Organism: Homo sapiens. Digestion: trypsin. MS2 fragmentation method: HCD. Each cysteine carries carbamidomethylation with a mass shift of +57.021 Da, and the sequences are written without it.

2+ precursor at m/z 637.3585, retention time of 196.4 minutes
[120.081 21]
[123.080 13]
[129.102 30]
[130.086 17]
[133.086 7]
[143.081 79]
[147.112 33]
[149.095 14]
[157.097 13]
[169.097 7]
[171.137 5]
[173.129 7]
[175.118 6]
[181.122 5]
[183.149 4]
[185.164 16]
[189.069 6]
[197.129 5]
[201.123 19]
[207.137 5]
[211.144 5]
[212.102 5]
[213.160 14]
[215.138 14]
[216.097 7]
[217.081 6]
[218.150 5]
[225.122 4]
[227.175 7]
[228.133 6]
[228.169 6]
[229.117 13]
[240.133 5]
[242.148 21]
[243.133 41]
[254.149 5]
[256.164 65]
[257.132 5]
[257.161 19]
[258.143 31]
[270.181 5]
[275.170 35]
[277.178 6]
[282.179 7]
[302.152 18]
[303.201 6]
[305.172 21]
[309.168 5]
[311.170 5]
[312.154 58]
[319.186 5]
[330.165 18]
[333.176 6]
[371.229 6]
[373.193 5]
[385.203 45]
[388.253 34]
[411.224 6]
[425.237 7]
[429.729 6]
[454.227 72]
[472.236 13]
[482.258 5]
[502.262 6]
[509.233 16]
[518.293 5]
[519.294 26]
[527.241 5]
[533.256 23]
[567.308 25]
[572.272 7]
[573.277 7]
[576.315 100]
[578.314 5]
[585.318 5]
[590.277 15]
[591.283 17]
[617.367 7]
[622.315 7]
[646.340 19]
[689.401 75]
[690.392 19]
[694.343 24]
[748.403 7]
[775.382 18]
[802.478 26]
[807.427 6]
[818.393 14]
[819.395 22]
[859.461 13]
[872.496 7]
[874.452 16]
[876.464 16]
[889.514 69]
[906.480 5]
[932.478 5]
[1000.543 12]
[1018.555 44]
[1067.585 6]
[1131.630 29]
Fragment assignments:
ion	m/z
y1 +K	147.11
y2 +Q	275.17
y3 +I	388.25
y4 +M	519.29
y5 +G	576.32
y6 +I	689.40
y7 +L	802.48
y8 +S	889.51
y9 +E	1018.56
y10 +L	1131.63
b1 +[Carbamyl]-V	143.08
b2 +L	256.16
b3 +E	385.20
b4 +S	472.24
b5 +L	585.32
y1-H2O	129.10
y1-NH3	130.09
y2-H2O	257.16
y2-NH3	258.14
y3-NH3	371.23
y4-NH3	502.26
y8-NH3	872.50
y9-H2O	1000.54
b4-H2O	454.23
b5-H2O	567.31
a2	228.17
internal SL-CO	173.13
internal GM	189.07
internal SL	201.12
internal LE-CO	215.14
internal ES	217.08
internal LE-H2O	225.12
internal LI	227.18
internal IQ	242.15
internal LE	243.13
internal IGM	302.15
internal LES-H2O	312.15
internal LES	330.17
Leading candidate: [Carbamyl]-VLESLIGMIQK (confidence 99%)
Calculated mass: 1272.7112 Da
Precursor error: -6.8 ppm
Intensity explained: 66%
From protein: Protein LTO1 homolog (LTO1, Q8WV07)
Species: Homo sapiens
Precursor neutral mass: 1272.702 Da
Order taken from the database: none